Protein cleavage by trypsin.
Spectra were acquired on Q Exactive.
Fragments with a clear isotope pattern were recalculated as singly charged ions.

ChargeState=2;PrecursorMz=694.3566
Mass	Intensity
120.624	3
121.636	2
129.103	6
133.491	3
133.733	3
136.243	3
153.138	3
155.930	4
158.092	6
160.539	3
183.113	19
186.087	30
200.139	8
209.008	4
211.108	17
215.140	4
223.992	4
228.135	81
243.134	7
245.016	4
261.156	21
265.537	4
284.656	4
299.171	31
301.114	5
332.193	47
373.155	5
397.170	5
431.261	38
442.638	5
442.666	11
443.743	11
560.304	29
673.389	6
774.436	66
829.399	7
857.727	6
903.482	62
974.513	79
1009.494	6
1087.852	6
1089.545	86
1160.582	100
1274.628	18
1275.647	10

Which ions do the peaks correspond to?
261.156 (y2 +NK) | 332.193 (y3 +A) | 431.261 (y4 +V) | 560.304 (y5 +E) | 673.389 (y6 +L) | 774.436 (y7 +T) | 903.482 (y8 +E) | 974.513 (y9 +A) | 1089.545 (y10 +D) | 1160.582 (y11 +A) | 1274.628 (y12 +N) | 228.135 (b2 +IN) | 299.171 (b3 +A) | 129.103 (y1-H2O) | 211.108 (b2-NH3) | 397.170 (b4-NH3) | 200.139 (a2) | 158.092 (int NA-CO) | 186.087 (int NA) | 215.140 (int TL) | 243.134 (int LE) | 301.114 (int NAD)

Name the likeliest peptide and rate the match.
INADAETLEVANK
Est. probability: 0.99

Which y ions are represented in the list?
y2, y3, y4, y5, y6, y7, y8, y9, y10, y11 and y12.

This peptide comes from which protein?
Translocase of chloroplast 159, chloroplastic (TOC159, O81283), residues 260 to 272 (not unique: other genes encoding it, 4).